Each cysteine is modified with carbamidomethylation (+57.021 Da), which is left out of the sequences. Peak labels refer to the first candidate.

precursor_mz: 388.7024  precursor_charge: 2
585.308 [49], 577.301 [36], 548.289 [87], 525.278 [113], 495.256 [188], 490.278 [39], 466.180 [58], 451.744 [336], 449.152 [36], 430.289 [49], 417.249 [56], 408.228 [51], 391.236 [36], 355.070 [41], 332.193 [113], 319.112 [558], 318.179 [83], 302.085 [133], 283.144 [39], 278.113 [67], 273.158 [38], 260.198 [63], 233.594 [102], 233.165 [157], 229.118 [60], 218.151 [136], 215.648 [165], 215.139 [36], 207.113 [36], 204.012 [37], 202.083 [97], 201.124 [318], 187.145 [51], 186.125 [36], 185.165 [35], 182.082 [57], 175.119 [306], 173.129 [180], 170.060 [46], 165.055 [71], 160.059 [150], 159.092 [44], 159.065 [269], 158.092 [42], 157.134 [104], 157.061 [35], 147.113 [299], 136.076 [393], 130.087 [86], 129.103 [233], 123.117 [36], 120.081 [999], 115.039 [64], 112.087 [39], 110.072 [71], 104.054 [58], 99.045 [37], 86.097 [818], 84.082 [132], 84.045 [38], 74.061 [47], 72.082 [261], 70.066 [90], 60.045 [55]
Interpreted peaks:
147.113,y1 +K
318.179,y4 +GGG
417.249,y5 +V
548.289,y6 +M
229.118,b2 +DL
129.103,y1-H2O
130.087,y1-NH3
186.125,y2-H2O
201.124,a2
72.082,immonium V
84.082,immonium K-NH3
86.097,immonium L/I
104.054,immonium M
Candidate: DLMVGGGK (prob. 98%)
Mods: none | Elemental formula: C32H57N9O11S | Calculated monoisotopic mass: 775.3898 Da | Matched intensity: 29% | From protein: Beta-1,6-glucan active enzyme, family GH16 (Esi_0100_0034, D8LC98) | Order not shown by the fragments: D1-L2

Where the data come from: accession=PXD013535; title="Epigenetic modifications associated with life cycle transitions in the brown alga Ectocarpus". Sample: Ectocarpus siliculosus. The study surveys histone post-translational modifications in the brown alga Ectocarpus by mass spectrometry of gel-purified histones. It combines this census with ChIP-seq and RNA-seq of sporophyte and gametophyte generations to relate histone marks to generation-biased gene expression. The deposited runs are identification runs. Sample details: strain: Ec32; material: histones from isolated nuclei; extract: acid-extracted histones, SDS-PAGE gel band, protease digest. Enzyme: trypsin. The peptide ions were fragmented by HCD; the mass spectrometer was Q Exactive HF-X.